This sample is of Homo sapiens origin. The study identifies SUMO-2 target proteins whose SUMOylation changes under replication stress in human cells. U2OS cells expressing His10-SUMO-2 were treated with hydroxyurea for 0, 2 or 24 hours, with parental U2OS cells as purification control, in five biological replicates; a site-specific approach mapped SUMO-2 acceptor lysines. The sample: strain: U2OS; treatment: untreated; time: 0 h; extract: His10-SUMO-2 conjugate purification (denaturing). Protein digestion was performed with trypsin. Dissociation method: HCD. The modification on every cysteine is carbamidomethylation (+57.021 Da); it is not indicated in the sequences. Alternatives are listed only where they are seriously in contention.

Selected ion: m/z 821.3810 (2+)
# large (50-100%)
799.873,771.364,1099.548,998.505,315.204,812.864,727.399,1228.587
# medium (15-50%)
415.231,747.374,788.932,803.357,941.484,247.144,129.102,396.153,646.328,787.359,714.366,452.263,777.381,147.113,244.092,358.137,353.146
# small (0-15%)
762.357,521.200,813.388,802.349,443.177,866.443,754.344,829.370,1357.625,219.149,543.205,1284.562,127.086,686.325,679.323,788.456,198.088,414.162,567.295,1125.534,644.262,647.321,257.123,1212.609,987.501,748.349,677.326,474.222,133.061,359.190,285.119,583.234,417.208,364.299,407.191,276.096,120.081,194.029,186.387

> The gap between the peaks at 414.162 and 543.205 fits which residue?
Subtraction gives 129.043, which matches the residue mass of glutamate (E) (129.043).

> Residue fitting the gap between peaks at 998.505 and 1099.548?
The difference is 101.043, which corresponds to threonine (T), residue mass 101.048.

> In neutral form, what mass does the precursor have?
1640.747 Da, found by subtracting 1.00728 from the m/z and multiplying the difference by 2.

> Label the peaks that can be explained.
mz,ion
120.081,Imm-F
129.102,y1-H2O
147.113,y1
198.088,b2
219.149,VF-CO internal
247.144,VF internal
257.123,a3
285.119,b3
315.204,y3
396.153,b4-H2O
414.162,b4
443.177,PSEE internal
452.263,y4
543.205,b5
567.295,y5
644.262,b6
679.323,y13++
714.366,y6
762.357,y15-H2O++
771.364,y15++
812.864,p-NH3++
866.443,y8-H2O
941.484,y9
998.505,y10
1099.548,y11
1228.587,y12
1357.625,y13

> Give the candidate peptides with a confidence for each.
(+43.01)-GPSEETGGAVFDHPAK
Est. probability: 0.99

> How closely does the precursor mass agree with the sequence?
The computed m/z is 821.3788; the error is therefore +2.7 ppm.

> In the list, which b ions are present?
b2, b3, b4, b5 and b6.

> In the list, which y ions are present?
y1, y3, y4, y5, y6, y9, y10, y11, y12, y13 and y15.